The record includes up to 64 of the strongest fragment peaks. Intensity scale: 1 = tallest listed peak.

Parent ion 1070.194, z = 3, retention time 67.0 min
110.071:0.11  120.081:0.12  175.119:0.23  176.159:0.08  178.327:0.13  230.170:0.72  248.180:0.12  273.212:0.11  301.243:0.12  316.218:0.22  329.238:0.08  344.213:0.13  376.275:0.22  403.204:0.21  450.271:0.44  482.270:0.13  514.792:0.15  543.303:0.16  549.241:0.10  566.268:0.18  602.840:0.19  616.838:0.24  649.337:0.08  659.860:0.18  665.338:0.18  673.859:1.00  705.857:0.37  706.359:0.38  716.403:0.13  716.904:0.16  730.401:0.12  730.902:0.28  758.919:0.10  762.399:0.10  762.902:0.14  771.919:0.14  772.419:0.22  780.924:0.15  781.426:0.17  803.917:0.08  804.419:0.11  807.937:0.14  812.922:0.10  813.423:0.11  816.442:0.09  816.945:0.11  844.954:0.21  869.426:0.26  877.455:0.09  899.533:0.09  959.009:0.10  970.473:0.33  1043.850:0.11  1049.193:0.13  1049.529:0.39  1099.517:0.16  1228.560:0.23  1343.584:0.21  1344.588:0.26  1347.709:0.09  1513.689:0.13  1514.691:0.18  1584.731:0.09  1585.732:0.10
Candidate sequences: {"[TMT6plex]-NM[Oxidation]K[TMT6plex]DEGFNITAGIDEETGFVYGGNR": 0.99}
PTMs: a TMT 6/10/11-plex tag on the N-terminus, oxidation on M2 and a TMT 6/10/11-plex tag on K3
Formula: C133[13C]8H216N34[15N]2O47S
Matched intensity: 47%
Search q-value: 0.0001
Protein: Glycogen debranching enzyme (Agl, F8VPN4)
Residues: 1229-1253
Species: Mus musculus
Residues the ladder does not order: M2-D4, E5-N8, G12-I13, G18-F19, G22-N24
Peak annotations: 120.081 = immonium F | 175.119 = y1 | 230.170 = whole tag | 316.218 = a1 | 344.213 = b1 | 403.204 = y4 | 482.270 = b4 2+ | 549.241 = y5-NH3 | 566.268 = y5 | 665.338 = y6 | 705.857 = b8 2+ | 706.359 = b8 2+ iso1 | 762.399 = b9 2+ | 762.902 = b9 2+ iso1 | 803.917 = b10-H2O 2+ | 804.419 = b10-H2O 2+ iso1 | 812.922 = b10 2+ | 813.423 = b10 2+ iso1 | 869.426 = y8 | 899.533 = b4-CH4SO | 970.473 = y9 | 1099.517 = y10 | 1228.560 = y11 | 1343.584 = y12 | 1344.588 = y12 iso1 | 1513.689 = y14 | 1514.691 = y14 iso1 | 1584.731 = y15 | 1585.732 = y15 iso1

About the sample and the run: Species of origin: Mus musculus. Recorded for this sample: strain: C57BL/6J; material: quadriceps muscle; extract: TiO2 phosphopeptide enrichment (acetyl-lysine flow-through); sex: male; mixed groups: young, aged, aged + Corylin, pooled reference. Digestion protease: trypsin. Data acquired on Orbitrap Fusion Lumos.